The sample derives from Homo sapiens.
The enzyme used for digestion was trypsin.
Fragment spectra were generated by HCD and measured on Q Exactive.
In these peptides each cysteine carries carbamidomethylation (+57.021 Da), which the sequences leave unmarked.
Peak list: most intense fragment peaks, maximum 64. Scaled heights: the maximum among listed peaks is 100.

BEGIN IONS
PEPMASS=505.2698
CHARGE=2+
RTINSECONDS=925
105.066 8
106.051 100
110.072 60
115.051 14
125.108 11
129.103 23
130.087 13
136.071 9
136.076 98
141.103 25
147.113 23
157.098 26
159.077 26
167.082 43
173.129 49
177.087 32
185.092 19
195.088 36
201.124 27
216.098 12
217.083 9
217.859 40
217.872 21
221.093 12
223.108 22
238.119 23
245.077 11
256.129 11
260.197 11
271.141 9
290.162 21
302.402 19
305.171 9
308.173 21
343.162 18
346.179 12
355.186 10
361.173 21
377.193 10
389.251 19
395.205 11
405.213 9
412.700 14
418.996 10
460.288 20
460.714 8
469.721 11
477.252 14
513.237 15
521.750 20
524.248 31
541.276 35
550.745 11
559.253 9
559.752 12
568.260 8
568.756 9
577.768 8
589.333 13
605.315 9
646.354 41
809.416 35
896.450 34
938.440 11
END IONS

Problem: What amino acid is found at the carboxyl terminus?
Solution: K = lysine.

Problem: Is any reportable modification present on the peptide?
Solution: Yes. Modification entry: a diglycine remnant of ubiquitin on K7.

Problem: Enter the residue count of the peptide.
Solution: The peptide has 8 residues.

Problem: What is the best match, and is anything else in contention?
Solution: LSYGEAK(+114.04)K
Confidence in the match: very high, 99%

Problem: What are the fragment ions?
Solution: 147.113 (y1), 389.251 (y2), 460.288 (y3), 589.333 (y4), 646.354 (y5), 809.416 (y6), 405.213 (y6^2), 896.450 (y7), 201.124 (b2), 129.103 (y1-H2O), 130.087 (y1-NH3), 346.179 (b3-H2O), 173.129 (a2), 136.076 (imm. Y)

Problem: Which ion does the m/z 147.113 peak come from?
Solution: m/z 147.113 represents y1, namely the last residue (K), charge 1+.

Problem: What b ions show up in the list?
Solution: b2.

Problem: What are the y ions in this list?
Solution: y1, y2, y3, y4, y5, y6 and y7.